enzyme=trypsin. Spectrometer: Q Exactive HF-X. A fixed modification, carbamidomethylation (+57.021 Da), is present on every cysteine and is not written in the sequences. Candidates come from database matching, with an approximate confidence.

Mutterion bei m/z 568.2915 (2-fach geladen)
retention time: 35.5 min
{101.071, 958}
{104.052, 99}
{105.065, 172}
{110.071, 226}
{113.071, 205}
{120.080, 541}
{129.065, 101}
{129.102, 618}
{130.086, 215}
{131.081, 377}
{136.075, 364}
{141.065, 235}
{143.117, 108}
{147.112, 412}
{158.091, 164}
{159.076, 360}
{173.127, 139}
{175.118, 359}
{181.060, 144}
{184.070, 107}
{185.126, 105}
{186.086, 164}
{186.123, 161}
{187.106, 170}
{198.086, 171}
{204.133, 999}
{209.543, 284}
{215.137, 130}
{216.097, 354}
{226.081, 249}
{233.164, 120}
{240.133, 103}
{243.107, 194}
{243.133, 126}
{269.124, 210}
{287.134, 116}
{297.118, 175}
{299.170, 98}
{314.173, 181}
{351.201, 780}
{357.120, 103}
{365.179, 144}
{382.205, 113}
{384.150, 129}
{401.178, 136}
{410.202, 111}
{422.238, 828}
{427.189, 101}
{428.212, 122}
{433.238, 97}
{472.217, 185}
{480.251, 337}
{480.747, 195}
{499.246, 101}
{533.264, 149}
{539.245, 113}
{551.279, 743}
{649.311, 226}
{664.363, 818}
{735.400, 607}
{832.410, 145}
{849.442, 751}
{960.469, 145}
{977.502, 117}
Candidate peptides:
1. ASQNALEAFGK: high
Mods: none
Theoretical neutral mass: 1134.5669 Da
Explained intensity: 74%
Bonds covered: 9 of 10
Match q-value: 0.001
Measured neutral mass: 1134.568 Da
Identified fragments: 147.112 (y1) | 204.133 (y2) | 351.201 (y3) | 422.238 (y4) | 551.279 (y5) | 664.363 (y6) | 735.400 (y7) | 849.442 (y8) | 977.502 (y9) | 159.076 (b2) | 287.134 (b3) | 401.178 (b4) | 472.217 (b5) | 129.102 (y1-18) | 130.086 (y1-17) | 186.123 (y2-18) | 187.106 (y2-17) | 533.264 (y5-18) | 832.410 (y8-17) | 960.469 (y9-17) | 480.251 (y9-18^2) | 141.065 (b2-18) | 269.124 (b3-18) | 384.150 (b4-17) | 131.081 (a2) | 158.091 (int. NA-28) | 185.126 (int. AL) | 186.086 (int. NA) | 198.086 (int. SQ-18) | 215.137 (int. LE-28) | 216.097 (int. SQ) | 243.107 (int. QN) | 243.133 (int. LE) | 299.170 (int. NAL) | 428.212 (int. NALE) | 101.071 (imm(Q)) | 120.080 (imm(F))